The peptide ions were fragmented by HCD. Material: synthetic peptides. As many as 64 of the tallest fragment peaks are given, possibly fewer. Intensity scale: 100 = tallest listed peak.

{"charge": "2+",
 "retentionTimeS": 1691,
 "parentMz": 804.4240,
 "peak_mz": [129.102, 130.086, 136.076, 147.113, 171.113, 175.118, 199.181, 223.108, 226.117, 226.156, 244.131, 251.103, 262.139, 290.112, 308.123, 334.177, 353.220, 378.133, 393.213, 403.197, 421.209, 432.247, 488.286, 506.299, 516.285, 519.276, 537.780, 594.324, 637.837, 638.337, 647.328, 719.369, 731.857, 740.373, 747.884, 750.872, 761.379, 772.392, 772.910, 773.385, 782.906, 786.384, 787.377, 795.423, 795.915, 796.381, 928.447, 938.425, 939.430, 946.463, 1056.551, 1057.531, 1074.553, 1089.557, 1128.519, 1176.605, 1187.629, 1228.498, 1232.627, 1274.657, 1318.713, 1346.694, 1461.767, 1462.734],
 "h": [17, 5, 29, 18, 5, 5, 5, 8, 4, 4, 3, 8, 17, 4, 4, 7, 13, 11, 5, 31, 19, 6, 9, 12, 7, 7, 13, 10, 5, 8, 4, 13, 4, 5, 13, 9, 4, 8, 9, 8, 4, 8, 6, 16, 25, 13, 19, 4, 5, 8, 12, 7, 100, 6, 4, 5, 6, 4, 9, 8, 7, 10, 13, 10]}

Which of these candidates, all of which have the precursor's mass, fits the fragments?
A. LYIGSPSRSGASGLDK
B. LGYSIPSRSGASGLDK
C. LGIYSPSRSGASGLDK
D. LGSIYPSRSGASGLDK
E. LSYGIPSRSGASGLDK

Answer: B
Matched b and y fragment ions: 11 for A, 19 for B, 13 for C, 13 for D and 14 for E.

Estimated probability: 99%
Peak annotations: [(129.102, "y1-H2O"), (130.086, "y1-NH3"), (136.076, "immonium Y"), (147.113, "y1"), (171.113, "b2"), (223.108, "internal-YS-CO"), (244.131, "y2-H2O"), (251.103, "internal-YS"), (262.139, "y2"), (290.112, "internal-GYS-H2O"), (308.123, "internal-GYS"), (334.177, "b3"), (393.213, "a4"), (403.197, "b4-H2O"), (421.209, "b4"), (432.247, "y4"), (516.285, "b5-H2O"), (519.276, "y5"), (537.780, "y11^2+"), (594.324, "y12^2+"), (637.837, "y13^2+"), (647.328, "y7"), (719.369, "y14^2+"), (747.884, "y15^2+"), (795.423, "p-H2O^2+"), (795.915, "p-NH3^2+"), (1056.551, "y11-H2O"), (1057.531, "y11-NH3"), (1074.553, "y11"), (1089.557, "b11"), (1176.605, "b12"), (1187.629, "y12"), (1274.657, "y13"), (1318.713, "a14"), (1346.694, "b14")]